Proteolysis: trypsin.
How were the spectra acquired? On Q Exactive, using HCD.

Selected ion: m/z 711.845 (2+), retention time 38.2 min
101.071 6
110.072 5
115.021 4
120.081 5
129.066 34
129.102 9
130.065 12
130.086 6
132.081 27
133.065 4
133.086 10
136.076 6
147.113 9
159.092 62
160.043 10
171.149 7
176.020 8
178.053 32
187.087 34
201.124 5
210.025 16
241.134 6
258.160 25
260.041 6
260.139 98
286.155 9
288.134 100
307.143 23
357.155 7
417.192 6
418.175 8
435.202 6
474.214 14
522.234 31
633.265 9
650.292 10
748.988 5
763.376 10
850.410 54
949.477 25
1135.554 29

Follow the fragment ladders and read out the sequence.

The precursor, m/z 711.845 with charge state 2+, has neutral mass 1421.675 Da.

y series from the C-terminal end, starting value H2O + H+ (19.018):
y1 147.113: +128.095 = K
y2 307.143: +160.030 = C(+57.02)
y3 435.202: +128.059 = Q
y4 522.234: +87.032 = S
y5 650.292: +128.058 = Q
y6 763.376: +113.084 = L/I
y7 850.410: +87.034 = S
y8 949.477: +99.067 = V
y9 1135.554: +186.077 = W
How far from the last y ion to MH+? 287.13 = maybe M + R, or T + W; order not shown

b series, N-terminal end first, starting from the mass of a proton (1.007):
b2 288.134: +287.127 = maybe M + R, or T + W; order not shown
b3 474.214: +186.080 = W

These singly charged ions give only part of the sequence: <gap 287.127>WVSLQSQC[Carbamidomethyl]K. L stands for leucine or isoleucine, which have the same mass.

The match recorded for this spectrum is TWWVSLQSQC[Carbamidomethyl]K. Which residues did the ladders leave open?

287.127 = TW (calculated 287.127)
The whole peptide comes to 1421.676 Da, against 1421.675 measured.

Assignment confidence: very high, 99%
Ions assigned:
Q immonium	101.07
y1-H2O	129.10
y1-NH3	130.09
y1	147.11
W immonium	159.09
int(SL)	201.12
int(WV-CO)	258.16
a2	260.14
int(WV)	286.16
b2	288.13
y2	307.14
y7-NH3 2+	417.19
y3-NH3	418.18
y3	435.20
b3	474.21
y4	522.23
y5-NH3	633.27
y5	650.29
y6	763.38
y7	850.41
y8	949.48
y9	1135.55